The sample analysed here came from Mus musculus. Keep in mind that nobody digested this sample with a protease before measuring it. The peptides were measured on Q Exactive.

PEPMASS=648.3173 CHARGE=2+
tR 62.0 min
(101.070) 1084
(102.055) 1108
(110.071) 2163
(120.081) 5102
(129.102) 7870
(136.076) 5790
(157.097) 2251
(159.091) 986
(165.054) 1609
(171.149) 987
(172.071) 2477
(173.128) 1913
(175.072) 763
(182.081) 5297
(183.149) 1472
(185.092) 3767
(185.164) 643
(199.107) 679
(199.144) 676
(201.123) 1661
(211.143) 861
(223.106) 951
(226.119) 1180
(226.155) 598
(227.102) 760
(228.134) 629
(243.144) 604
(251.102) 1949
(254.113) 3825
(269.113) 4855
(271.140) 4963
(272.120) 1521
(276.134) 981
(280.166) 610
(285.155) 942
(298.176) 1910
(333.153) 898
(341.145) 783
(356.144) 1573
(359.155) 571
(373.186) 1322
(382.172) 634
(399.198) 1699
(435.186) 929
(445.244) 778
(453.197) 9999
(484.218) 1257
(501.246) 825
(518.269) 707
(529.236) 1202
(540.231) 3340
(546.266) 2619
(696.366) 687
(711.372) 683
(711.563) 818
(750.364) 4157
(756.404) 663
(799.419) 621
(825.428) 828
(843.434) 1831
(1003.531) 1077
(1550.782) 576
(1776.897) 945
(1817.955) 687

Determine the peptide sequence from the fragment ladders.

The precursor has m/z 648.3173 and charge 2+, which gives a neutral mass of 1294.620 Da.

Starting from water plus a proton (19.018), the y series reads from the C-terminus:
y1 182.081: +163.063 = Y
y2 269.113: +87.032 = S
y3 356.144: +87.031 = S
y4 453.197: +97.053 = P
y5 540.231: +87.034 = S
y7 750.364: +210.133 = a gap that may be L/I + P (this step gives no order)
Subtracting the last y ion from MH+: 545.26 = an unresolved gap

b ladder, read from the N-terminal end, beginning with a proton (1.007):
b2 172.071: +171.064 = a gap that may be G + N (this step gives no order)
b3 271.140: +99.069 = V
b4 399.198: +128.058 = Q
b5 546.266: +147.068 = F
b7 756.404: +210.138 = a gap that may be L/I + P (this step gives no order)
b8 843.434: +87.030 = S

Putting the steps together: <gap 171.064>VQF<gap 210.138>SPSSY. This is not a full sequence.

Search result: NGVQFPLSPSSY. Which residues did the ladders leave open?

171.064: NG, 171.064 by calculation
210.138: PL, 210.137 by calculation
Total: 1294.619 Da calculated, 1294.620 Da from the precursor.

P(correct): 0.99
Peak annotations:
182.081,y1 +Y
269.113,y2 +S
356.144,y3 +S
453.197,y4 +P
540.231,y5 +S
750.364,y7 +PL
172.071,b2 +NG
271.140,b3 +V
399.198,b4 +Q
546.266,b5 +F
756.404,b7 +PL
843.434,b8 +S
251.102,y2-18
435.186,y4-18
254.113,b3-17
382.172,b4-17
529.236,b5-17
825.428,b8-18
243.144,a3
518.269,a5
129.102,int(GV-28)
157.097,int(GV)
173.128,int(LS-28)
175.072,int(SS)
183.149,int(PL-28)
185.092,int(SP)
201.123,int(LS)
211.143,int(PL)
228.134,int(VQ)
276.134,int(QF)
280.166,int(PLS-18)
285.155,int(GVQ)
298.176,int(PLS)
359.155,int(SPSS)
373.186,int(QFP)
445.244,int(FPLS)
101.070,imm Q
120.081,imm F
136.076,imm Y